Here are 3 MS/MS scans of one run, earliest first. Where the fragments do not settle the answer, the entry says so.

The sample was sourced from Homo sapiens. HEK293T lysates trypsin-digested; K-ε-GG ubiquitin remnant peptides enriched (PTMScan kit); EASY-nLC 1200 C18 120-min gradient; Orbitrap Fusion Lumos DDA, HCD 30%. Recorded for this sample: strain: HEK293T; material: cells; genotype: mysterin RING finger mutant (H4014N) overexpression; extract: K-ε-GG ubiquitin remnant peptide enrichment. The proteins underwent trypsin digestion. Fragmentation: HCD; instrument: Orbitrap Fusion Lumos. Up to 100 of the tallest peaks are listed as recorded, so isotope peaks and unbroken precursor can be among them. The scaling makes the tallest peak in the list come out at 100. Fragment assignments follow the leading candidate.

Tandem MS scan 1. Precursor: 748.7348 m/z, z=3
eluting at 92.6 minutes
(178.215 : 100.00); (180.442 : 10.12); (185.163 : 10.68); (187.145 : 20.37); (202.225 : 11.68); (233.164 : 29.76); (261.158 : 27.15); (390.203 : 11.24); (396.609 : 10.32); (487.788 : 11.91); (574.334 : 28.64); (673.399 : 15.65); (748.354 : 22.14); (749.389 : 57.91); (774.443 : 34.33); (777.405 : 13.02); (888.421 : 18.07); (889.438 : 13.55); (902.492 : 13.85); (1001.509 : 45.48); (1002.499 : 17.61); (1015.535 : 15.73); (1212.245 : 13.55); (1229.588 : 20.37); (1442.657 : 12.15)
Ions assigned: 261.158 y2 +NK | 574.334 y4 +AK[GG] | 673.399 y5 +V | 774.443 y6 +T | 902.492 y7 +Q | 888.421 b7 | 1001.509 b8 +L | 1229.588 b10 +PM | 777.405 b13-H2O(2+) | 185.163 a2
Assignment: VLDFEHFLPMLQTVAK[GG]NK
Est. probability: 90%
Bonds covered: 8 of 17; Taxon: Homo sapiens

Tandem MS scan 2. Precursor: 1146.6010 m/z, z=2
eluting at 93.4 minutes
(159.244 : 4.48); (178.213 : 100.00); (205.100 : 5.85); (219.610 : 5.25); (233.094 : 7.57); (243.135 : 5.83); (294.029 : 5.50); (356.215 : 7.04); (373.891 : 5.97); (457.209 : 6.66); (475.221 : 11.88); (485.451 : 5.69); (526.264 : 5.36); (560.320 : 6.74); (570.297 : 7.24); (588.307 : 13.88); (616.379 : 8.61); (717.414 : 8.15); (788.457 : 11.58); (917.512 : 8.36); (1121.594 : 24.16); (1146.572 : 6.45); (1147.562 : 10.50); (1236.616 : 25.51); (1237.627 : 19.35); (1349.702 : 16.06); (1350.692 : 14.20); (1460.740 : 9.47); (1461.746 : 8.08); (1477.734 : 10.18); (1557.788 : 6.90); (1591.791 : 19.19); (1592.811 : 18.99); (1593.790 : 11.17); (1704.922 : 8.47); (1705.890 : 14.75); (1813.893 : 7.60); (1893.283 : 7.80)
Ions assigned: 616.379 y4 | 717.414 y5 +T | 788.457 y6 +A | 917.512 y7 +E | 1121.594 y9 +GF | 1236.616 y10 +D | 1349.702 y11 +L | 1477.734 y12 +Q | 1591.791 y13 +N | 1704.922 y14 +L | 233.094 b2 +TM | 475.221 b4 +LE | 588.307 b5 +L | 1460.740 y12-NH3 | 457.209 b4-H2O | 570.297 b5-H2O | 1557.788 b14-H2O | 205.100 a2 | 243.135 internal LE | 356.215 internal LEL | 1237.627 y10 iso1 | 1461.746 y12-NH3 iso1
Assignment: TMLELLNQLDGFEATK[GG]NIK
Est. probability: 99%
Bonds covered: 12 of 18; Taxon: Homo sapiens

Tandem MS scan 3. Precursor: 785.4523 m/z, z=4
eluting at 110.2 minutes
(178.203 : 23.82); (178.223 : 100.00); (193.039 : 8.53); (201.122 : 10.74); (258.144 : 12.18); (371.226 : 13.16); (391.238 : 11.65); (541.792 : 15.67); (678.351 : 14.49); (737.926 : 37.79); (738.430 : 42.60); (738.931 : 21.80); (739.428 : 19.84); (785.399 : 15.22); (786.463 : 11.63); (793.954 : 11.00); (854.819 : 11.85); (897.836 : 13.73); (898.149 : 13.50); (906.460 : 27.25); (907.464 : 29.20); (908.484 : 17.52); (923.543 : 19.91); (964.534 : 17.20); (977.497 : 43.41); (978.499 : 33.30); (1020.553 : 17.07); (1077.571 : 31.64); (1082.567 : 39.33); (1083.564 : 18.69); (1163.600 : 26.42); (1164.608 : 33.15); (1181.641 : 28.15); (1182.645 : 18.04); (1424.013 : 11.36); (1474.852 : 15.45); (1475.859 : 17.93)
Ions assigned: 391.238 y3 +MLK | 1474.852 y12 | 737.926 y12(2+) | 1082.567 b10 | 541.792 b10(2+) | 1181.641 b11 +V | 1164.608 b11-NH3 | 258.144 internal SLG | 371.226 internal ISLG | 738.430 y12(2+) iso1 | 738.931 y12(2+) iso2 | 739.428 y12(2+) iso3 | 1083.564 b10 iso1 | 1182.645 b11 iso1 | 1475.859 y12 iso1
Assignment: KLPIDVTEGEVISLGLPFGK[GG]VTNLLMLK
Est. probability: 55%
Next best: something unlisted, probability 45%
Likely co-fragmented peptide: LKGYTSWAIGLSVADLAESIMK, charge 3, m/z 785.09; its peaks: 678.351 y6 | 906.460 y8 | 907.464 b8 | 977.497 y9 | 1020.553 b9 | 1077.571 b10 | 1163.600 y11